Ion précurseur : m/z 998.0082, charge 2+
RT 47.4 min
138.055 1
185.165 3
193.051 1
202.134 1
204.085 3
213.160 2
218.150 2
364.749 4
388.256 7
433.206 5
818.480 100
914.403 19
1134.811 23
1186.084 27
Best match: LVGDGETFTQEPYGIGIAK
Match confidence: tentative, 60%
Precursor neutral mass: 1994.002 Da
Peak annotations:
a_2	185.165
b_2	213.160
y_2	218.150
y_4	388.256
y_8	818.480

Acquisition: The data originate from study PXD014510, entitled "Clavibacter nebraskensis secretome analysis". Species sampled: Clavibacter nebraskensis NCPPB 2581. Sample details: material: bacterial secretome; strain: DOAB232 (weakly aggressive); medium: tomato xylem sap (non-host). Protease used: trypsin. Data acquired on Q Exactive.